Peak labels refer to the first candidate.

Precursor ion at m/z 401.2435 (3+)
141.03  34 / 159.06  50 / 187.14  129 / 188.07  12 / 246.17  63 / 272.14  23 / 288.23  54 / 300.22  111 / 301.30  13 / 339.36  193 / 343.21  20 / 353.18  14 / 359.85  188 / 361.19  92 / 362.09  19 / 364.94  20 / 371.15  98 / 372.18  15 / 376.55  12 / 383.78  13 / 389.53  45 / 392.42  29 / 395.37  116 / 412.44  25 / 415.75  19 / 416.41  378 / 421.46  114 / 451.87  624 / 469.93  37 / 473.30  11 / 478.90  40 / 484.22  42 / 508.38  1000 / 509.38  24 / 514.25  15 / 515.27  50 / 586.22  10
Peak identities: y2 +AR 246.17 | y3 +D 361.19 | y4^2 +K[TMT6plex] 359.85 | y5^2 +L 416.41 | y6^2 +A 451.87 | y7^2 +L 508.38 | y7^3 339.36 | b2 +GE 187.14 | b3 +L 300.22 | b4 +A 371.15 | b5 +L 484.22 | b6^2 +K[TMT6plex] 421.46 | b7^2 +D 478.90 | b6-H2O^2 412.44 | b7-H2O^2 469.93 | a2 159.06 | p-H2O^3 395.37 | y3 iso1 362.09 | b4 iso1 372.18
Match: GELALK[TMT6plex]DAR
Estimated confidence: 99%
Other contenders: -
Elemental formula: C49[13C]4H93N14[15N]O16 | Error: +4.8 ppm | Bonds covered: 6 of 8 | Residues the ladder does not order: G1-E2, A8-R9

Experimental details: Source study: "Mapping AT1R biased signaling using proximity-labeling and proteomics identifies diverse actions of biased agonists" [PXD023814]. Organism(s): Homo sapiens. Sample details: material: cells (streptavidin-enriched proximity-labeled proteins); genotype: doxycycline-inducible AT1R-APEX overexpression; extract: biotin-streptavidin enrichment; method: TMT multiplexed labeling, Orbitrap. The sample was digested using trypsin. Fragmentation | CID. Fragments were measured at unit resolution, so match them within 0.5 m/z.